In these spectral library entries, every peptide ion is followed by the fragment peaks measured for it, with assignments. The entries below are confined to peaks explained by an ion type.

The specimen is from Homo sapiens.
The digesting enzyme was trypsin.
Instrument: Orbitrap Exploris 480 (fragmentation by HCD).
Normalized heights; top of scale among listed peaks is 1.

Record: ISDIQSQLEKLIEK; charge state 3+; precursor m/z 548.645
> '201.123','1.00' "b2"
> '1087.634','0.91' "y9"
> '765.923','0.76' "y13^2"
> '173.128','0.72' "a2"
> '599.837','0.55' "y10-NH3^2"
> '129.103','0.55' "y1-H2O"
> '316.151','0.50' "b3"
> '258.146','0.48' "y2-H2O"
> '147.113','0.47' "y1"
> '872.544','0.43' "y7"
> '276.156','0.43' "y2"
> '599.343','0.40' "y10-H2O^2"
> '199.181','0.35' "LI-CO internal"
> '722.406','0.29' "y12^2"
> '759.463','0.28' "y6"
> '1215.701','0.27' "y10"
> '608.349','0.26' "y10^2"
> '630.420','0.26' "y5"
> '664.890','0.26' "y11^2"
> '544.321','0.25' "y9^2"
> '130.086','0.24' "y1-NH3"
> '502.324','0.24' "y4"
> '242.150','0.22' "IQ internal"
> '1142.602','0.21' "b10"
> '1198.677','0.21' "y10-NH3"
> '216.098','0.20' "QS internal"
> '1000.605','0.19' "y8"
> '389.240','0.19' "y3"
> '229.119','0.19' "DI internal"
> '203.066','0.18' "SD internal"
> '444.208','0.17' "SDIQ internal"
> '329.183','0.16' "IQS internal"
> '298.140','0.15' "b3-H2O"
> '757.409','0.13' "y13-NH3^2"
> '227.177','0.13' "LI internal"
> '756.918','0.13' "y13-H2O^2"
> '484.314','0.13' "y4-H2O"
> '357.177','0.10' "DIQ internal"
> '371.231','0.10' "y3-H2O"
> '243.133','0.10' "LE internal"
P(correct): 99%

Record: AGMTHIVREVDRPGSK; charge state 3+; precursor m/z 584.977
> '747.412','1.00' "y13^2"
> '696.888','0.96' "y12^2"
> '628.359','0.63' "y11^2"
> '561.298','0.47' "y15^3"
> '841.443','0.45' "y15^2"
> '812.931','0.42' "y14^2"
> '498.611','0.34' "y13^3"
> '579.306','0.34' "parent-NH3^3"
> '129.102','0.34' "y1-H2O"
> '571.815','0.27' "y10^2"
> '544.322','0.21' "y5"
> '578.972','0.20' "parent-H2O^3"
> '129.066','0.16' "b2"
> '738.904','0.15' "y13-NH3^2"
> '688.375','0.13' "y12-NH3^2"
> '522.286','0.12' "y9^2"
> '239.115','0.11' "TH internal"
> '738.405','0.09' "y13-H2O^2"
> '260.106','0.09' "b3"
> '804.416','0.08' "y14-NH3^2"
> '619.846','0.08' "y11-NH3^2"
> '388.217','0.08' "y4"
> '659.346','0.07' "y6"
> '147.113','0.07' "y1"
P(correct): 99%

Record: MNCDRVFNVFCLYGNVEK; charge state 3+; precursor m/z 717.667
> '120.081','1.00' "immonium F"
> '136.076','0.54' "immonium Y"
> '129.102','0.52' "y1-H2O"
> '980.405','0.38' "b8"
> '925.448','0.29' "y8"
> '709.352','0.25' "y6"
> '546.289','0.24' "y5"
> '1051.484','0.21' "a9"
> '1072.513','0.20' "y9"
> '1079.481','0.20' "b9"
> '822.446','0.15' "y7"
> '866.379','0.12' "b7"
> '147.113','0.12' "y1"
> '258.146','0.11' "y2-H2O"
> '271.142','0.09' "GNV internal"
> '489.273','0.09' "y4"
> '276.156','0.08' "y2"
P(correct): 99%

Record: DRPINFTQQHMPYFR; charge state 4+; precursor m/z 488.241
> '136.076','1.00' "immonium Y"
> '120.081','0.35' "immonium F"
> '582.303','0.24' "y4"
> '596.312','0.13' "b5"
> '713.344','0.09' "y5"
> '482.273','0.08' "b4"
> '175.119','0.08' "y1"
> '403.196','0.07' "y9^3"
> '850.404','0.07' "y6"
> '255.110','0.07' "b2-NH3"
> '272.136','0.06' "b2"
> '545.249','0.05' "y8-NH3^2"
> '233.130','0.04' "b4-NH3^2"
> '604.298','0.03' "y9^2"
> '978.477','0.03' "y7"
P(correct): 99%

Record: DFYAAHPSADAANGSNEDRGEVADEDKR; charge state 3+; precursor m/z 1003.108
> '1152.010','1.00' "y22^2"
> '303.214','0.73' "y2"
> '705.301','0.27' "b6"
> '175.119','0.21' "y1"
> '1221.039','0.19' "y23^2+i"
> '677.307','0.18' "a6"
> '1143.500','0.16' "y22-NH3^2"
> '426.167','0.14' "b3"
> '497.202','0.14' "b4"
> '966.942','0.14' "y18^2"
> '568.241','0.11' "b5"
> '547.283','0.11' "y4"
> '1220.534','0.11' "y23^2"
> '136.076','0.10' "immonium Y"
> '1256.060','0.08' "y24^2"
> '1103.484','0.08' "y21^2"
> '1143.009','0.07' "y22-H2O^2"
> '235.108','0.06' "a2"
> '263.104','0.05' "b2"
> '1075.451','0.05' "b10"
> '587.795','0.05' "y10^2"
> '861.388','0.05' "y25^3"
> '209.104','0.05' "AH internal"
> '645.314','0.04' "y11^2"
> '1231.018','0.03' "b24^2"
> '418.241','0.03' "y3"
> '1212.024','0.03' "y23-NH3^2"
P(correct): 99%

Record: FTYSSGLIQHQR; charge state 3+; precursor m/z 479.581
> '120.081','1.00' "immonium F"
> '136.076','0.51' "immonium Y"
> '568.294','0.28' "y4"
> '221.128','0.27' "a2"
> '681.378','0.27' "y5"
> '1025.546','0.22' "y9"
> '237.123','0.21' "TY-CO internal"
> '938.516','0.18' "y8"
> '440.235','0.16' "y3"
> '851.483','0.15' "y7"
> '513.277','0.14' "y9^2"
> '175.119','0.14' "y1"
> '469.762','0.10' "y8^2"
> '223.107','0.09' "YS-CO internal"
> '249.124','0.09' "b2"
> '303.177','0.08' "y2"
> '426.245','0.06' "y7^2"
> '551.267','0.06' "y4-NH3"
> '594.808','0.05' "y10^2"
> '214.082','0.05' "SSG-H2O internal"
> '794.459','0.05' "y6"
> '232.092','0.05' "SSG internal"
> '345.176','0.05' "SSGL internal"
> '231.113','0.05' "b2-H2O"
> '251.103','0.04' "YS internal"
> '341.191','0.04' "y5^2"
> '258.145','0.04' "SGL internal"
> '265.117','0.03' "TY internal"
> '233.090','0.03' "YS-H2O internal"
> '1008.527','0.03' "y9-NH3"
> '550.280','0.03' "y4-H2O"
> '664.354','0.03' "y5-NH3"
> '397.734','0.02' "y6^2"
> '423.211','0.02' "y3-NH3"
> '247.107','0.02' "TY-H2O internal"
P(correct): 99%